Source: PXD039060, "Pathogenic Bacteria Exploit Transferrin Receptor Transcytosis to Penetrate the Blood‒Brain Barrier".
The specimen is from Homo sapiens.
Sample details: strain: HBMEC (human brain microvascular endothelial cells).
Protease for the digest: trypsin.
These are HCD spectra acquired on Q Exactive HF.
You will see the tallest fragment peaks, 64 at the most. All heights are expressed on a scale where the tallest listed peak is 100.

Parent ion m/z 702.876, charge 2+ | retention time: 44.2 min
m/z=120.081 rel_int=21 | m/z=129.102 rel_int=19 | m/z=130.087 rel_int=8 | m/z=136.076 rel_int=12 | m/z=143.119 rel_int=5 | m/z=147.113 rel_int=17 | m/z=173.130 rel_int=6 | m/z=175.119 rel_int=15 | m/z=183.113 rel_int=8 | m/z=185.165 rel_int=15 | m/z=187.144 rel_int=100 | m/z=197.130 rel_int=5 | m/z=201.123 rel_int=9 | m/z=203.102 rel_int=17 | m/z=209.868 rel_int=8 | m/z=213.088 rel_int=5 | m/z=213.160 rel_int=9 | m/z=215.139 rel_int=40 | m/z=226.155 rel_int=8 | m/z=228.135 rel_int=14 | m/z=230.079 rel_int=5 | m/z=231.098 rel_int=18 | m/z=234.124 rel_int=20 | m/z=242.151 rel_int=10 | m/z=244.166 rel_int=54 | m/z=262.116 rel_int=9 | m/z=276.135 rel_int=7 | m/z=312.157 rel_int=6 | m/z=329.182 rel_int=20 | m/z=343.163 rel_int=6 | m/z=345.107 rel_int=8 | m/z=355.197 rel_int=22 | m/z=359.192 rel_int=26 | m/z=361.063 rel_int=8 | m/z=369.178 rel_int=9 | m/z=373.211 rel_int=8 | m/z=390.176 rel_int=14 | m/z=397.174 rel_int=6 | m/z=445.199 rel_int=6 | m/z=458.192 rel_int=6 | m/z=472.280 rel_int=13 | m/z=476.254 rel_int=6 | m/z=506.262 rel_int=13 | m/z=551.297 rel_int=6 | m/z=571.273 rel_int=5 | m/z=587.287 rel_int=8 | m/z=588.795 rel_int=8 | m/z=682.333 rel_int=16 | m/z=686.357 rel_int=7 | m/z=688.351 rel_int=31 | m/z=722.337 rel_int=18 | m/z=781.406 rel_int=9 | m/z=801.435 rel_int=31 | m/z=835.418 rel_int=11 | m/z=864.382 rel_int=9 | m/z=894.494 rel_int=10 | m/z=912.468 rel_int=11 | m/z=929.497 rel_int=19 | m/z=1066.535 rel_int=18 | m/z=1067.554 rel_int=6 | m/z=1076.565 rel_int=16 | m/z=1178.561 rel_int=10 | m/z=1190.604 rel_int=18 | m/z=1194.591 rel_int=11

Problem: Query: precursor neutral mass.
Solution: Neutral mass: 1403.737 Da; formula: (m/z − 1.00728) × 2.

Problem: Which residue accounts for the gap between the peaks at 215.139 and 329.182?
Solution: Observed difference: 114.043. Matching residue: asparagine (N). Residue mass: 114.043.

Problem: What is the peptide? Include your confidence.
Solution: TLNFQISEVEPK
Estimated probability: 99%
Alternatives: none in contention

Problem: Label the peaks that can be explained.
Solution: y1 at 147.11 | y2 at 244.17 | y3 at 373.21 | y4 at 472.28 | y6 at 688.35 | y7 at 801.44 | y8 at 929.50 | y9 at 1076.57 | y10 at 1190.60 | b2 at 215.14 | b3 at 329.18 | b4 at 476.25 | y1-H2O at 129.10 | y1-NH3 at 130.09 | y2-H2O at 226.16 | y3-H2O at 355.20 | y8-NH3 at 912.47 | b2-H2O at 197.13 | b3-NH3 at 312.16 | b5-NH3 at 587.29 | a2 at 187.14 | int(IS-CO) at 173.13 | int(IS-H2O) at 183.11 | int(IS) at 201.12 | int(LN) at 228.14 | int(NF-CO) at 234.12 | int(QI) at 242.15 | int(NF) at 262.12 | int(FQ) at 276.14 | int(NFQ) at 390.18 | imm. F at 120.08

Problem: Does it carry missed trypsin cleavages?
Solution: Zero missed sites.

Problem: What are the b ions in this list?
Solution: b2, b3 and b4.

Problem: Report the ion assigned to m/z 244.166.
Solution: Peak at m/z 244.166, assigned y2: the last 2 residues (PK), charge 1+.

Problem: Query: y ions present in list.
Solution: y1, y2, y3, y4, y6, y7, y8, y9 and y10.